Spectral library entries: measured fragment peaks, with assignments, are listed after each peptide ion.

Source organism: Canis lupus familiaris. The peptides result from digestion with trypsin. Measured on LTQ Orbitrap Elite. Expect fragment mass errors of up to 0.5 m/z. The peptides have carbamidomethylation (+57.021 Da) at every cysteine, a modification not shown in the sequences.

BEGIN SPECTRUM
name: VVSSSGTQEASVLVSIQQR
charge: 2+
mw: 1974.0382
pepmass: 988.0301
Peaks
(431.2 2130) (y3)
(544.3 579) (y4)
(631.3 9999) (y5)
(632.3 2021) (y5 iso1)
(712.3 451) (y6-18)
(728.3 592) (b8-18)
(730.4 2348) (y6)
(731.5 927) (y6 iso1)
(759.1 567)
(772.1 672)
(785.7 394)
(824.4 366)
(843.4 7382) (y7)
(844.4 2132) (y7 iso1)
(857.4 449) (b9-18)
(880.2 818)
(889.2 1186) (y17^2)
(898.4 368)
(911.5 464)
(928.6 396)
(929.7 352)
(942.6 1383) (y8)
(943.7 551) (y8 iso1)
(946.6 729)
(953.5 603)
(957.0 875)
(969.8 1424)
(970.7 1117)
(971.6 471)
(1015.5 732) (b11-18)
(1029.6 2583) (y9)
(1030.6 1243) (y9 iso1)
(1043.5 488)
(1096.4 1006)
(1100.6 1776) (y10)
(1101.6 597) (y10 iso1)
(1114.5 2217) (b12-18)
(1115.5 492)
(1129.6 429)
(1132.5 1421) (b12)
(1133.6 615) (b12 iso1)
(1146.5 381)
(1227.5 1102) (b13-18)
(1228.6 1255) (b13-17)
(1229.7 1365) (y11)
(1230.7 659) (y11 iso1)
(1245.6 1354) (b13)
(1246.5 598) (b13 iso1)
(1309.7 764)
(1326.6 2014) (b14-18)
(1327.7 1082) (b14-18 iso1)
(1344.6 1910) (b14)
(1345.6 1622) (b14 iso1)
(1358.9 499)
(1439.7 380)
(1459.7 656)
(1515.9 536) (y14)
(1516.8 594) (a16)
(1526.7 912) (b16-18)
(1527.6 790) (b16-18 iso1)
(1544.9 706) (b16)
(1602.7 540) (y15)
(1603.7 451) (y15 iso1)
(1778.0 384)
END SPECTRUM
ID confidence: 99%

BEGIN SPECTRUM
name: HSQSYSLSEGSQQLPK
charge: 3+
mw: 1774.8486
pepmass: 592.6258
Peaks
(244.1 2092) (y2)
(314.3 247)
(357.3 834) (y3)
(388.2 360)
(393.3 367)
(400.4 293)
(402.3 458)
(436.8 493)
(445.7 1112) (b8^2)
(468.4 264)
(478.3 384)
(485.3 441) (y4)
(487.5 779)
(520.9 258)
(539.0 392)
(544.2 529)
(557.4 527)
(559.9 648)
(569.7 386)
(574.6 617)
(575.4 371)
(581.0 1482)
(582.5 519)
(583.4 613)
(610.2 352)
(611.2 592)
(613.4 405) (y5)
(642.4 303)
(646.8 298)
(647.5 246)
(648.4 266)
(672.2 322)
(675.1 532)
(683.4 257) (y6-17)
(690.5 329)
(692.4 560)
(700.5 751) (y6)
(701.4 849) (b13-18^2)
(710.4 579) (b13^2)
(718.4 370)
(719.3 292)
(727.4 259)
(730.5 280)
(731.6 293)
(734.8 244)
(739.5 555)
(743.5 478)
(749.1 504)
(752.6 402)
(753.4 272)
(757.6 5170) (y7)
(758.4 1382) (y7 iso1)
(766.7 9999) (b14^2)
(767.4 2315)
(785.3 415)
(803.4 962) (b7)
(823.7 422)
(868.4 359)
(886.5 590) (y8)
(890.4 549) (b8)
(897.7 302)
(955.6 333)
(986.4 280)
(1019.5 274) (b9)
END SPECTRUM
ID confidence: 99%

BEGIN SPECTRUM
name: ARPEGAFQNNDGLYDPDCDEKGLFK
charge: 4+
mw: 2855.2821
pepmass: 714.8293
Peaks
(290.2 691)
(429.2 956) (b8^2)
(433.4 673)
(477.9 1084)
(486.1 668)
(499.0 1027) (y8^2)
(534.6 1144)
(543.5 713) (b10^2)
(582.2 2649) (b6)
(583.2 948) (b6 iso1)
(584.0 1278)
(592.6 942) (y5)
(593.3 594)
(601.0 2741) (b11^2)
(601.9 871)
(604.9 7114) (y10^2)
(605.9 1608)
(618.4 1771)
(654.6 789)
(657.4 4287)
(662.2 2108)
(663.1 1592)
(677.3 1417)
(678.1 795)
(684.1 775)
(686.1 2663) (b13^2)
(696.5 782)
(701.9 805)
(702.7 847)
(704.2 788)
(706.1 1482)
(729.5 1610) (b7)
(730.4 565) (b7 iso1)
(743.9 6518) (y12^2)
(745.0 1821)
(746.4 643)
(748.4 886)
(753.7 852)
(759.1 696)
(767.7 726) (b14^2)
(801.6 717)
(807.7 1345)
(825.0 1035) (b15^2)
(829.1 9999) (y14^2)
(830.0 1180)
(857.5 1885) (b8)
(877.4 2293) (y23^3 or y15-18^2)
(878.0 707)
(886.6 4231) (y15^2)
(887.5 1550)
(934.9 615)
(943.1 2224)
(944.0 2199)
(958.9 707)
(991.4 865)
(992.3 822)
(993.4 1146)
(1000.7 2688) (y17^2)
(1001.5 595)
(1047.6 1465)
(1056.2 954)
(1064.9 1115) (y18^2)
(1070.4 1159)
(1283.6 614)
END SPECTRUM
ID confidence: 99%